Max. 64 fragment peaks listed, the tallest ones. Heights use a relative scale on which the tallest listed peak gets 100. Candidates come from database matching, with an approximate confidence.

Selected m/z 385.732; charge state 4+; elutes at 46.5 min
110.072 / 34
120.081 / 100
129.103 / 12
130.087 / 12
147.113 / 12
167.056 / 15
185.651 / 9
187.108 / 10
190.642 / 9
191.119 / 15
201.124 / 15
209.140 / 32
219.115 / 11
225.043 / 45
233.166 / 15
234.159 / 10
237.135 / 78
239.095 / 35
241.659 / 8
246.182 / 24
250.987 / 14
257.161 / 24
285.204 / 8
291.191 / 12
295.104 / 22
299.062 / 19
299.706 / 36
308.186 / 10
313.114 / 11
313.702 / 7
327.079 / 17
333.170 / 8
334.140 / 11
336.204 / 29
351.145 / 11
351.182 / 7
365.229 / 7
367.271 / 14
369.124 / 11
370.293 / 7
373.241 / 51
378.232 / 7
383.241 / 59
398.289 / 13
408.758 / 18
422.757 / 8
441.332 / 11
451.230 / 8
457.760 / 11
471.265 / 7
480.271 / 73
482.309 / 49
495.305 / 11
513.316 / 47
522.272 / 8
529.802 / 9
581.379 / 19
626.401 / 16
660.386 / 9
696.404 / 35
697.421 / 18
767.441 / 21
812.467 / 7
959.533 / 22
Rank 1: RKLDLFAN(+0.98)VVHVK (99%)
Molecular formula: C71H118N20O18 | Theoretical neutral mass: 1538.8933 Da | Bond coverage: 11 of 12 | Protein match: Isocitrate dehydrogenase [NAD] subunit beta, mitochondrial (IDH3B, O43837) | Order not fixed by the main ion series: R1-K2
Assignments:
110.072  H immonium
120.081  F immonium
129.103  y1-18
130.087  y1-17
147.113  y1
190.642  b3-18^2
191.119  internal-FA-28
209.140  internal-VH-28
219.115  internal-FA
237.135  internal-VH
241.659  y4^2
246.182  y2
257.161  b4^2
285.204  b2
291.191  y5^2
313.702  b5^2
334.140  internal-FAN(+0.98)
336.204  internal-VVH
365.229  y3-18
370.293  a3
378.232  b6-18^2
383.241  y3
398.289  b3
422.757  b7^2
451.230  internal-N(+0.98)VVH
457.760  y8^2
471.265  b8-18^2
480.271  b8^2
482.309  y4
495.305  b4-18
513.316  b4
529.802  b9^2
581.379  y5
626.401  b5
696.404  y6
767.441  y7
959.533  b8

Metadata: Sample organism: Homo sapiens. Enzymatic digestion was performed using trypsin. Method used for fragmentation: HCD.